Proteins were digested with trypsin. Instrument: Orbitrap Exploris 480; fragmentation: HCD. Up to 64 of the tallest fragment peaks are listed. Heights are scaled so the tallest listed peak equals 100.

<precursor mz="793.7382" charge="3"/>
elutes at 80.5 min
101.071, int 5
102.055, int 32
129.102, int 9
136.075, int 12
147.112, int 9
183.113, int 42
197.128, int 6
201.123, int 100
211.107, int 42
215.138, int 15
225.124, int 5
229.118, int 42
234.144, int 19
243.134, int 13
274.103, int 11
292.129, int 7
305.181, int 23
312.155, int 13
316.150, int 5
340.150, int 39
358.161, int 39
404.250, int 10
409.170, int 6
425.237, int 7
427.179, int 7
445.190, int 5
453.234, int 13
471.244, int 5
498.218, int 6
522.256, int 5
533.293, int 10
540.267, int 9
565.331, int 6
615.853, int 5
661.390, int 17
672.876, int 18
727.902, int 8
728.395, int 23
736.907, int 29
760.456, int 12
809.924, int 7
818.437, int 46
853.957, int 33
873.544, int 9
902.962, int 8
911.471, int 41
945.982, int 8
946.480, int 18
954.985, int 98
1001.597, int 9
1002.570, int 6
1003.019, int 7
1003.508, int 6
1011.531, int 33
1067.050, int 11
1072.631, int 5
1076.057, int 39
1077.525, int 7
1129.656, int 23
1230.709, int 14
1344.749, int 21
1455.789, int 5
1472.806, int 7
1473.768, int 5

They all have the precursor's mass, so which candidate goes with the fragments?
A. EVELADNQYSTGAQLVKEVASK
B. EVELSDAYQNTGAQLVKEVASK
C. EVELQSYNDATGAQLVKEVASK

B (EVELSDAYQNTGAQLVKEVASK). Matched b and y ions stand at 20 for A, 27 for B and 20 for C.

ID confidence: 99%
Annotation: 101.071 is immonium Q | 102.055 is a1 | 129.102 is y1-H2O | 136.075 is immonium Y | 147.112 is y1 | 201.123 is a2 | 211.107 is b2-H2O | 215.138 is internal-EL-CO | 225.124 is internal-EL-H2O | 229.118 is b2 | 234.144 is y2 | 243.134 is internal-EL | 274.103 is internal-SDA | 292.129 is internal-YQ | 305.181 is y3 | 316.150 is internal-LSD | 340.150 is b3-H2O | 358.161 is b3 | 404.250 is y4 | 445.190 is internal-ELSD | 453.234 is b4-H2O | 471.244 is b4 | 533.293 is y5 | 540.267 is b5-H2O | 565.331 is y11++ | 615.853 is y12++ | 661.390 is y6 | 672.876 is y13++ | 727.902 is y14-H2O++ | 728.395 is y14-NH3++ | 736.907 is y14++ | 760.456 is y7 | 809.924 is y15-NH3++ | 818.437 is y15++ | 853.957 is y16++ | 873.544 is y8 | 902.962 is y17-NH3++ | 911.471 is y17++ | 945.982 is y18-H2O++ | 946.480 is y18-NH3++ | 954.985 is y18++ | 1001.597 is y9 | 1003.019 is y19-NH3++ | 1011.531 is y19++ | 1067.050 is y20-H2O++ | 1072.631 is y10 | 1076.057 is y20++ | 1129.656 is y11 | 1230.709 is y12 | 1344.749 is y13 | 1455.789 is y14-NH3 | 1472.806 is y14